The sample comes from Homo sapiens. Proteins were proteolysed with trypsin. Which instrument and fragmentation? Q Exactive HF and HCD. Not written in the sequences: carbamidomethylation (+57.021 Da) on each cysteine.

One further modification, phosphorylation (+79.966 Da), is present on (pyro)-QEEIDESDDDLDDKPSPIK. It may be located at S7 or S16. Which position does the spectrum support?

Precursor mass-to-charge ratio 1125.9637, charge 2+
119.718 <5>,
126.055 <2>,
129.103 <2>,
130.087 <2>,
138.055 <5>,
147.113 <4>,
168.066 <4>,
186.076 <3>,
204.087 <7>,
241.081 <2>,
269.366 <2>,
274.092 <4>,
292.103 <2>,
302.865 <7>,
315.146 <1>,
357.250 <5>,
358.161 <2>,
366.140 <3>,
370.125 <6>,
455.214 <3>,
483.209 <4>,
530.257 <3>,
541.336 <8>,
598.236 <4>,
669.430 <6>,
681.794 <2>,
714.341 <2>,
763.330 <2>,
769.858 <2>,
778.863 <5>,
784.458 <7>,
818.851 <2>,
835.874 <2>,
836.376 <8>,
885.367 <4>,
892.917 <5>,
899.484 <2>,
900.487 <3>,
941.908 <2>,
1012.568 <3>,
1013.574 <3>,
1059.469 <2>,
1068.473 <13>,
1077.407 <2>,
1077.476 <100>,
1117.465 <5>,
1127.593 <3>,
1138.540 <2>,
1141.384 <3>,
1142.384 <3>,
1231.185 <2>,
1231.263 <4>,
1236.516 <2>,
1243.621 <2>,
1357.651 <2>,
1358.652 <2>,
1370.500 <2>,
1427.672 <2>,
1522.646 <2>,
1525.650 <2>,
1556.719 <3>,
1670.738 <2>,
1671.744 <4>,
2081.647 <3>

Putting the modification on S7 matches y5 at 541.336, y6 at 669.430 and y7 at 784.458; putting it on S16 does not. The modification lies on S7, hence (pyro)-QEEIDES(ph)DDDLDDKPSPIK.

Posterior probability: 0.99
Fragment ions: 129.103 y1-H2O | 130.087 y1-NH3 | 147.113 y1 | 241.081 b2 | 357.250 y3 | 358.161 int(EID) | 370.125 b3 | 455.214 a4 | 483.209 b4 | 541.336 y5 | 598.236 b5 | 669.430 y6 | 784.458 y7 | 835.874 y15-H3PO4++ | 899.484 y8 | 1012.568 y9 | 1013.574 y9 isotope | 1127.593 y10 | 1141.384 b10-H3PO4 | 1142.384 b10-H3PO4 isotope | 1357.651 y12 | 1358.652 y12 isotope | 1670.738 y15-H3PO4